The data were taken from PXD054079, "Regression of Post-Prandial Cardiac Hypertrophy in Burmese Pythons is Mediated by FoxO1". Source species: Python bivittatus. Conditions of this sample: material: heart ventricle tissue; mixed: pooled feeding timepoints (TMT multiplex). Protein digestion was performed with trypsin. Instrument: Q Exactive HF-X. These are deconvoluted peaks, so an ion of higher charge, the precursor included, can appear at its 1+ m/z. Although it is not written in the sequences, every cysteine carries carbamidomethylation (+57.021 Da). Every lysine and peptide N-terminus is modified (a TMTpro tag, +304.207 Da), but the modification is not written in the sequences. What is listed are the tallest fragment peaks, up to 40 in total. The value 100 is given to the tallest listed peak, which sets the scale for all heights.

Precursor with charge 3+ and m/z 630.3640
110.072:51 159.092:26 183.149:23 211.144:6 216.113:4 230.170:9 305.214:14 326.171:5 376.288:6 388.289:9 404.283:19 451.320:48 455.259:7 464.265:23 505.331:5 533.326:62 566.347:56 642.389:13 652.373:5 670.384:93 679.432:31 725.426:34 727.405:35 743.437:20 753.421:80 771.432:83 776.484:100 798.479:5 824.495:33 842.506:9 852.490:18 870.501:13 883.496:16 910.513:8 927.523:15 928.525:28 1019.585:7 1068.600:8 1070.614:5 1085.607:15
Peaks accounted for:
| m/z | ion |
|---|---|
| 451.320 | y1 |
| 566.347 | y2 |
| 679.432 | y3 |
| 776.484 | y4 |
| 1019.585 | y6 |
| 404.283 | b1 |
| 533.326 | b2 |
| 670.384 | b3 |
| 771.432 | b4 |
| 870.501 | b5 |
| 927.523 | b6 |
| 464.265 | b6^2+ |
| 652.373 | b3-H2O |
| 753.421 | b4-H2O |
| 852.490 | b5-H2O |
| 455.259 | b6-H2O^2+ |
| 376.288 | a1 |
| 505.331 | a2 |
| 642.389 | a3 |
| 743.437 | a4 |
| 842.506 | a5 |
| 183.149 | internal PL-CO |
| 211.144 | internal PL |
| 326.171 | internal PLD |
| 110.072 | H immonium |
| 159.092 | W immonium |
| 305.214 | tag ion |
ID: VEHTVGWPLDK, probability 99%
Mods: only the fixed ones; Formula: C75[13C]14H139N17[15N]4O23; Theoretical neutral mass: 1888.0704 Da; Precursor mass error: -0.1 ppm; Explained intensity: 80%; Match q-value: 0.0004; From protein: Electron transfer flavoprotein-ubiquinone oxidoreductase (ETFDH, A0A9F2R5J8); Position in protein: 293-303